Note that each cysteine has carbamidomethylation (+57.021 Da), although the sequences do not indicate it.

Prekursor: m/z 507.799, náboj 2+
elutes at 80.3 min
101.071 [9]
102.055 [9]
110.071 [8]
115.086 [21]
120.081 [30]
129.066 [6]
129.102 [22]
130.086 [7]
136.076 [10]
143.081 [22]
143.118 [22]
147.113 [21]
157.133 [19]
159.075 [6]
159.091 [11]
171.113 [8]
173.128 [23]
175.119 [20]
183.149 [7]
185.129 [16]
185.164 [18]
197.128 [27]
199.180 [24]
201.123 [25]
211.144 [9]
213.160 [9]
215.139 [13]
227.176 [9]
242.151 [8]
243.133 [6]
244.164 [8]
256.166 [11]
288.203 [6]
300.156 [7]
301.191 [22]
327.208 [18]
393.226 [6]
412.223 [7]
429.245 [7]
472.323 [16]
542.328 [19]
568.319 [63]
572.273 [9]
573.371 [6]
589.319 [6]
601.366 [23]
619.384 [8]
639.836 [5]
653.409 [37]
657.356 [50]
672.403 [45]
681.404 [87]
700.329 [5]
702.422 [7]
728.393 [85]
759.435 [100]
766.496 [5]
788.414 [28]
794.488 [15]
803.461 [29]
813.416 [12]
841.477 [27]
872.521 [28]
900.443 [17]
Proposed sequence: AALSAEALLR - very high, 99%
Mods: none | Monoisotopic mass: 1013.5869 Da | Intensity explained: 24% | Neutral mass: 1013.583 Da | Residues the ladder does not order: A7-L8
Matched peaks:
  759.435 y7
  672.403 y6
  872.521 y8
  601.366 y5
  143.081 b2
  115.086 a2
  175.119 y1
  472.323 y4
  256.166 b3
  102.055 Imm-E
  288.203 y2
Further peaks fit a co-eluting peptide: SGRPIGILADLQGPK, charge 3, m/z 507.96; its peaks: y1 147.113, y2 244.164, y4 429.245, y5 542.328, b6 568.319, y6 657.356, b7 681.404, y7 728.393, b8 794.488, y8 841.477

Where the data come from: The proteins had been digested by trypsin. Precursors were fragmented using HCD; instrument: Orbitrap Exploris 480.